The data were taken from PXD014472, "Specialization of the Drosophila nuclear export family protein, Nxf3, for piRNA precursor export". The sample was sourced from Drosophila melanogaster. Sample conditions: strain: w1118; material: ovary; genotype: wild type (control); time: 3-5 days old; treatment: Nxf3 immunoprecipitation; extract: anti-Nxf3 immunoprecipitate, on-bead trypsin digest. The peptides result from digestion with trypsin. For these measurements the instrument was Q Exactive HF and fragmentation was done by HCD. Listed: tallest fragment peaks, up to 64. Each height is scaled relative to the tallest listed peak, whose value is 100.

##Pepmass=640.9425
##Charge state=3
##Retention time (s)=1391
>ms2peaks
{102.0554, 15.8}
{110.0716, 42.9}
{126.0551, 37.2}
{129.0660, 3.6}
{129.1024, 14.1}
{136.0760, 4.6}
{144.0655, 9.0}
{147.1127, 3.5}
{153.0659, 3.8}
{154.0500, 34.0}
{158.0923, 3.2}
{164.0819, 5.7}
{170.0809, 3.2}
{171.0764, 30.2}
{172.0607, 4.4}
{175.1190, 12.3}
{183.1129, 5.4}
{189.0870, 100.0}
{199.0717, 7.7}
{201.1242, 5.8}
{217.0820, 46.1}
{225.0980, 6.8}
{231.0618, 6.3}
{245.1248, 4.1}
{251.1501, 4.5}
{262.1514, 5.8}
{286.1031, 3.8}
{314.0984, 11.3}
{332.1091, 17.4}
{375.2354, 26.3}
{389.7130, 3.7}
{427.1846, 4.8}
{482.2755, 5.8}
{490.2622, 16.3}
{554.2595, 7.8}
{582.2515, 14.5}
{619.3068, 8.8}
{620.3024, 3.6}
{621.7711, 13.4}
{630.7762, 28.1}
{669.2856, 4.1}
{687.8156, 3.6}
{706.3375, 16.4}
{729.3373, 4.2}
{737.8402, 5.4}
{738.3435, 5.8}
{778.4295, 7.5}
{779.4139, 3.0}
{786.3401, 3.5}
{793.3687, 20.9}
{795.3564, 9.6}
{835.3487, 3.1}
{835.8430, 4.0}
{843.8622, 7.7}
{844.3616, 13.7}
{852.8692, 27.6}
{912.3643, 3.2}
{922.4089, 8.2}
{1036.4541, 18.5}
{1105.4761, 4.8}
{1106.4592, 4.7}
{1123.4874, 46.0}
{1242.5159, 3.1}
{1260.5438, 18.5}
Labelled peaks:
m/z 175.12: y1+ +R
m/z 262.15: y2+ +S
m/z 375.24: y3+ +L
m/z 490.26: y4+ +D
m/z 619.31: y5+ +E
m/z 706.34: y6+ +S
m/z 793.37: y7+ +S
m/z 922.41: y8+ +E
m/z 1036.45: y9+ +N
m/z 1123.49: y10+ +S
m/z 1260.54: y11+ +H
m/z 630.78: y11++
m/z 737.84: y13++ +TL
m/z 795.36: y14++ +D
m/z 852.87: y15++ +N(+0.98)
m/z 217.08: b2+ +SE
m/z 332.11: b3+ +N(+0.98)
m/z 158.09: y1-NH3+
m/z 245.12: y2-NH3+
m/z 1105.48: y10-H2O+
m/z 1106.46: y10-NH3+
m/z 621.77: y11-H2O++
m/z 843.86: y15-H2O++
m/z 844.36: y15-NH3++
m/z 199.07: b2-H2O+
m/z 314.10: b3-H2O+
m/z 189.09: a2+
m/z 183.11: internal-LS-H2O
m/z 201.12: internal-LS
m/z 225.10: internal-HS
m/z 231.06: internal-N(+0.98)D
m/z 251.15: internal-LH
m/z 102.06: immonium E
m/z 110.07: immonium H
m/z 738.34: y13++ isotope
Potential peptides:
1) SEN(+0.98)DTLHSNESSEDLSR [99%]
Formula: C74H117N23O37; Mass error: +4.0 ppm; Share of listed intensity explained: 72%; Bond coverage: 14 of 16; Species: Drosophila melanogaster; Stretches of unproven order: S1-E2, T5-L6